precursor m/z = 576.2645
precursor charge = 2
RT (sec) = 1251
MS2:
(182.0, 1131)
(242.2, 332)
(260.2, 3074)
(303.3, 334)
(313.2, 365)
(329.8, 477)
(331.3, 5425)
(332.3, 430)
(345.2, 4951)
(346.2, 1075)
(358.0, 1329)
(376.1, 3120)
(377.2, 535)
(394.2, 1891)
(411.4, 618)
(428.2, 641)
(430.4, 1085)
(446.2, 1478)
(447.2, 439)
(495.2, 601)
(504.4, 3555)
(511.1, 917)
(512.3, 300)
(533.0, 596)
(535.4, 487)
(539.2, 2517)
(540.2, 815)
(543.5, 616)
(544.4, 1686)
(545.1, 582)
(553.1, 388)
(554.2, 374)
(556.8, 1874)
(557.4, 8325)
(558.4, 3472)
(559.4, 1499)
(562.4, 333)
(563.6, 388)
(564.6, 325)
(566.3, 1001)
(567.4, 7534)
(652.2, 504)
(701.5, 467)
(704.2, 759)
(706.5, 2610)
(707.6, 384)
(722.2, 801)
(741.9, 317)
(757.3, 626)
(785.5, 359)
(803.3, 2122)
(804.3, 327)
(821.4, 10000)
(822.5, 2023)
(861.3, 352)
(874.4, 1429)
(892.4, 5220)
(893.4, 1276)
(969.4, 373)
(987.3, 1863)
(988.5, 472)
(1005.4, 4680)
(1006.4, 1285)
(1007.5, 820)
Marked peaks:
* 260.2 = y2
* 331.3 = y3
* 430.4 = y4
* 559.4 = y5
* 706.5 = y6
* 1007.5 = y9
* 504.4 = y9 2+
* 446.2 = b5
* 722.2 = b7
* 1005.4 = b10
* 313.2 = b4-H2O
* 428.2 = b5-H2O
* 704.2 = b7-H2O
* 803.3 = b8-H2O
* 874.4 = b9-H2O
* 303.3 = a4
* 821.4 = y7 or b8
* 892.4 = y8 or b9
* 567.4 = prec-H2O 2+
* 447.2 = b5 isotope
* 707.6 = y6 isotope
* 804.3 = b8-H2O isotope
* 1006.4 = b10 isotope
Sequences that fit: {"SGDADM[Oxidation]EVALK": "secure, 99%"}
Modified residues: oxidation on M6 | Formula: C46H78N12O20S | Theoretical neutral mass: 1150.5176 Da | Intensity explained: 53% | Cleavages seen: 7 of 10 | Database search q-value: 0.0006 | Measured neutral mass: 1150.514 Da

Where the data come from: The biological source of the sample is Magallana gigas. enzyme=trypsin. The technique used to fragment the peptides was CID. Fragments were measured at unit resolution, so match them within 0.5 m/z.